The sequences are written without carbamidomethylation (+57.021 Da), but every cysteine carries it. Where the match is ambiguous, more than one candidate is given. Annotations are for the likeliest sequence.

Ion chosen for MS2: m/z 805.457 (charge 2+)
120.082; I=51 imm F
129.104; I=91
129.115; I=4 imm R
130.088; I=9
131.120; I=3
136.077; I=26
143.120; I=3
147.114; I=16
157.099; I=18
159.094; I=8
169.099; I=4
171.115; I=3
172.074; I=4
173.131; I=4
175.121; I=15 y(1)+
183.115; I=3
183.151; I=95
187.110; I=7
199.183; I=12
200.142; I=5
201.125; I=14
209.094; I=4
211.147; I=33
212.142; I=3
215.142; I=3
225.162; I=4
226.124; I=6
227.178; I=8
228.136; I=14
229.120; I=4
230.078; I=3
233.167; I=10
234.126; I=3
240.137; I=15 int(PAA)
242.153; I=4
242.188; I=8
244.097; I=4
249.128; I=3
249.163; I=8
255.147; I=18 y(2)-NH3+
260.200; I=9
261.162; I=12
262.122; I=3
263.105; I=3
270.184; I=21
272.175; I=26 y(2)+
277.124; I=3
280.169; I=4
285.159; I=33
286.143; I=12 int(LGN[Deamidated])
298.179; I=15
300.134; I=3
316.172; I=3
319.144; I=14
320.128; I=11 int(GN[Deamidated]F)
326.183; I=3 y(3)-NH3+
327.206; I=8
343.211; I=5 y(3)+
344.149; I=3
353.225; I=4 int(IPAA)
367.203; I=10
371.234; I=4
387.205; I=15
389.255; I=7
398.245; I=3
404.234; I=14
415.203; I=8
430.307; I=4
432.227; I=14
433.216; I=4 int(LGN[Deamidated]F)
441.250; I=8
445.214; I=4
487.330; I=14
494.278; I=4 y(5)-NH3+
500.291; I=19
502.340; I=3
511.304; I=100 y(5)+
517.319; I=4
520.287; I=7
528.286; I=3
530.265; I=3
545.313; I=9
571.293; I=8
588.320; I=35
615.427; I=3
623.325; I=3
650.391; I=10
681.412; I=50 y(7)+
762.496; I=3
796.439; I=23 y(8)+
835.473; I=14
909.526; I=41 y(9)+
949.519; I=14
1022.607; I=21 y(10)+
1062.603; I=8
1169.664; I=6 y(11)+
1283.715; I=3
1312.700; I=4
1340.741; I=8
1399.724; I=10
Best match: [Acetyl]-ILGN[Deamidated]FILDGIPAAPR, very high, 98%
PTMs: acetylation on the N-terminus and deamidation on N4; Observed mass: 1608.899 Da

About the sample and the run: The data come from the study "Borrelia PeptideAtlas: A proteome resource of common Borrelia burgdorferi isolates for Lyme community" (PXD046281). This one is from Borreliella burgdorferi. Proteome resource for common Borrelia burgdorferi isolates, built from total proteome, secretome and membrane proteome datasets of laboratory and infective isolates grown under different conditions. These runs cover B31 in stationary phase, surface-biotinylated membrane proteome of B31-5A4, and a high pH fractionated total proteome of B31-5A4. The sample: strain: B31; time: stationary phase; method: Q Exactive.